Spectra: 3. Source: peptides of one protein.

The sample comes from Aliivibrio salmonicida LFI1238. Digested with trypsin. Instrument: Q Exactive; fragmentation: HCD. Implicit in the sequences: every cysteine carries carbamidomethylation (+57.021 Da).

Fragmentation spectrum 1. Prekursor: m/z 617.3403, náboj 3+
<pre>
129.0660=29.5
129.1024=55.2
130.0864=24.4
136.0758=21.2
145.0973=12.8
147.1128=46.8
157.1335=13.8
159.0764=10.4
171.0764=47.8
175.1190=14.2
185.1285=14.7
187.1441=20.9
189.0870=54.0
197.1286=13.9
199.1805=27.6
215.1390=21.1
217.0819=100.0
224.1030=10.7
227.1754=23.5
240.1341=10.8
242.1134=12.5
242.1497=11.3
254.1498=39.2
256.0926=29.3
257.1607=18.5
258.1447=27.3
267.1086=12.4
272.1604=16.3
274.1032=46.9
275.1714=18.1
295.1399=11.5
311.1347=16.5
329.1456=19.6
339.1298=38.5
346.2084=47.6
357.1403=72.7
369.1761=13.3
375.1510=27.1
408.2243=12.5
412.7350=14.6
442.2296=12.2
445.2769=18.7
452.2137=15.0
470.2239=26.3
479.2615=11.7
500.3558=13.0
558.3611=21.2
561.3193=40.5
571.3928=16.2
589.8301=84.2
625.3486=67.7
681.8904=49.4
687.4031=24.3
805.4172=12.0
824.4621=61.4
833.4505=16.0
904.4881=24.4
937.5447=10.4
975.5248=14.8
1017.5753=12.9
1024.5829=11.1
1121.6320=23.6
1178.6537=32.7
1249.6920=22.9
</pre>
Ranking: {"TDGTILAGPSIHELVAQK": 0.99}
Fragment assignments: 217.08: b2 | 589.83: y11++ | 357.14: b4-H2O | 625.35: y12++ | 824.46: y7 | 129.10: y1-H2O | 189.09: a2 | 681.89: y13++ | 346.21: y3 | 274.10: b3 | 147.11: y1 | 561.32: y10++ | 254.15: int GTI-H2O | 1178.65: y11 | 129.07: int AG | 256.09: b3-H2O | 199.18: int IL-CO | 258.14: y2-NH3 | 375.15: b4 | 470.22: b5-H2O | 130.09: y1-NH3 | 687.40: y6 | 1121.63: y10 | 227.18: int IL | 1249.69: y12 | 558.36: y5 | 215.14: int TI | 187.14: int TI-CO | 445.28: y4 | 257.16: y2-H2O | 275.17: y2 | 272.16: int GTI | 185.13: int LA | 412.74: y7++ | 197.13: int TI-H2O | 157.13: int LA-CO | 242.11: int GPS | 267.11: int HE | 479.26: int HELV | 242.15: int LAG | 1024.58: y9 | 224.10: int GPS-H2O | 937.54: y8 | 159.08: int GT

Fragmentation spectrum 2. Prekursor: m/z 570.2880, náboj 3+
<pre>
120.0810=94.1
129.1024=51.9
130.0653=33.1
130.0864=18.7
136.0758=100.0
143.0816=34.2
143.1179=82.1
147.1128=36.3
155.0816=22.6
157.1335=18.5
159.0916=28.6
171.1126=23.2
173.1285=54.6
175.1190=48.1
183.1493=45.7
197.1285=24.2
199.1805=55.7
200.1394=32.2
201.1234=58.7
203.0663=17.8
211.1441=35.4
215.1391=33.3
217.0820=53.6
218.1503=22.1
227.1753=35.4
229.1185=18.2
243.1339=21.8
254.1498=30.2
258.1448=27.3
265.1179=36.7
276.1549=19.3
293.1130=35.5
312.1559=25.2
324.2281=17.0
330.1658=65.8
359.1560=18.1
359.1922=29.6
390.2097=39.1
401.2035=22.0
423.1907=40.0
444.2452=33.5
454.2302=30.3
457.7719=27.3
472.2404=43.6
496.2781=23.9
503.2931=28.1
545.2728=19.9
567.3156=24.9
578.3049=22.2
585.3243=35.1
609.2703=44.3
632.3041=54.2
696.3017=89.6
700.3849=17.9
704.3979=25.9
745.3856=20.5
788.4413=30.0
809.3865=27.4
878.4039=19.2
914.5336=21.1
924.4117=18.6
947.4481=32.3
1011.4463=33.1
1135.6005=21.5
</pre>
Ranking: {"AASELLISDLSWM[Oxidation]EK": 0.99}
Fragment assignments: 696.30: y5 | 330.17: int SEL | 632.30: y5-CH4SO | 129.10: y1-H2O | 609.27: y4 | 472.24: b5 | 423.19: y3 | 147.11: y1 | 585.32: b6 | 143.08: b2 | 444.25: a5 | 1011.45: y8 | 947.45: y8-CH4SO | 454.23: b5-H2O | 359.19: y3-CH4SO | 159.09: imm W | 809.39: y6 | 258.14: y2-H2O | 312.16: int SEL-H2O | 567.32: b6-H2O | 401.20: int ASEL | 745.39: y6-CH4SO | 545.27: y4-CH4SO | 276.15: y2 | 130.09: y1-NH3 | 924.41: y7 | 359.16: b4

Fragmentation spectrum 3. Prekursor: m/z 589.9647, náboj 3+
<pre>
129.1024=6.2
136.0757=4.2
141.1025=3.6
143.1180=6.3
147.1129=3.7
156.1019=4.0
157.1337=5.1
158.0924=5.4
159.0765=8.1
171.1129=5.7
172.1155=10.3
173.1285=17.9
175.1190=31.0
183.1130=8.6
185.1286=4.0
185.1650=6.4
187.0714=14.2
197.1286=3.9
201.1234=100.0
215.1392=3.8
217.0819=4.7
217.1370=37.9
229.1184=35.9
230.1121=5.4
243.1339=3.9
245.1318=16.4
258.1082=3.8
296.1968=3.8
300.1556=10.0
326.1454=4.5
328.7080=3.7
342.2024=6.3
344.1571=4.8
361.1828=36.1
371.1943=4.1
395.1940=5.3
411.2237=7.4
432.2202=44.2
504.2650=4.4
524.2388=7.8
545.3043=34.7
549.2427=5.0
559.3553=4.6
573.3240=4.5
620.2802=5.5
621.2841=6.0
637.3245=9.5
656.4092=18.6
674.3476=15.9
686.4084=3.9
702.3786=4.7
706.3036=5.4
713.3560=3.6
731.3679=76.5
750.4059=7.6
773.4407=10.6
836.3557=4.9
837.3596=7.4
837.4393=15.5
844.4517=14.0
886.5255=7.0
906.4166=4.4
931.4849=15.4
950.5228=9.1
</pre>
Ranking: {"MLFGMGSLSLGELAGER": 0.99}
Fragment assignments: 201.12: int SL | 731.37: y7 | 432.22: y4 | 217.14: a2 | 361.18: y3 | 545.30: y5 | 175.12: y1 | 173.13: int SL-CO | 245.13: b2 | 674.35: y6 | 931.48: y9 | 187.07: int GE | 844.45: y8 | 300.16: int LGE | 183.11: int SL-H2O | 159.08: int GE-CO | 143.12: int LG-CO | 171.11: int LG | 706.30: b7-H2O | 158.09: y1-NH3 | 157.13: int LA-CO | 344.16: y3-NH3 | 906.42: b9-H2O | 371.19: int GELA | 185.13: int LA | 243.13: int EL | 215.14: int EL-CO | 258.11: int AGE | 713.36: y7-H2O
Looks chimeric with: DILSLLEM[Oxidation]TK (2+, m/z 589.82): 147.11: y1 | 229.12: b2 | 342.20: b3 | 395.19: y3 | 524.24: y4 | 637.32: y5 | 750.41: y6 | 837.44: y7 | 950.52: y8

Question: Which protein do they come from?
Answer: Iron-regulated protein (VSAL_I1786, B6EN60).

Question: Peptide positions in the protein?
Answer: AASELLISDLSWMEK (219-233), MLFGMGSLSLGELAGER (258-274), TDGTILAGPSIHELVAQK (317-334).

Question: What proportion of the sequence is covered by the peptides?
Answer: 12% coverage, from 50 of 417 residues.